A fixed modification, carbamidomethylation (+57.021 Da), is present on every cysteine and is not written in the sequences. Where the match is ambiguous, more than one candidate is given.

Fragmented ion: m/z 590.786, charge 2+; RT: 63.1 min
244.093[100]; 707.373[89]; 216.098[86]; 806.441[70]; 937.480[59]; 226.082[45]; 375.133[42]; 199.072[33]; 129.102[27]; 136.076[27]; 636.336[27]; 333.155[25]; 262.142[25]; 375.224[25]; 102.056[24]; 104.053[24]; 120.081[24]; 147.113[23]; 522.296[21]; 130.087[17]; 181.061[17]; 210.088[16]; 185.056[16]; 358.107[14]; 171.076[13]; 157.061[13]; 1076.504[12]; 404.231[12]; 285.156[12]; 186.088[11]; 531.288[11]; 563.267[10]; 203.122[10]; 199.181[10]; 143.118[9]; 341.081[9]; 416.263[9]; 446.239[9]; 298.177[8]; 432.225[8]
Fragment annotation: [(147.113, "y1"), (262.142, "y2"), (375.224, "y3"), (522.296, "y4"), (636.336, "y5"), (707.373, "y6"), (806.441, "y7"), (937.480, "y8"), (244.093, "b2"), (375.133, "b3"), (129.102, "y1-18"), (130.087, "y1-17"), (226.082, "b2-18"), (358.107, "b3-17"), (216.098, "a2"), (186.088, "int AN"), (285.156, "int VAN"), (333.155, "int ANF"), (432.225, "int VANF"), (446.239, "int ANFL"), (102.056, "immonium E"), (104.053, "immonium M"), (120.081, "immonium F")]
Peptide matches:
* NEMVANFLDK [0.99]
Molecular formula: C51H81N13O17S; Calculated monoisotopic mass: 1179.5594 Da; Bonds covered: 8 of 9; Protein: Methionine--tRNA ligase (metG, Q181D9); Location: 189-198; Taxon: Clostridioides difficile; Residues the ladder does not order: N1-E2

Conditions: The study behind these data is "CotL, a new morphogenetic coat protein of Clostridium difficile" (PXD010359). organism=Clostridioides difficile 630. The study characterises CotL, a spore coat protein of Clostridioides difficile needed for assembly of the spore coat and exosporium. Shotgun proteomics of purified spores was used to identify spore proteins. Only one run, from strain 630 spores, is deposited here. Sample details: strain: 630; material: spores; extract: total spore proteins, urea 8 M. Proteins were digested with trypsin. For these measurements the instrument was Q Exactive HF and fragmentation was done by HCD.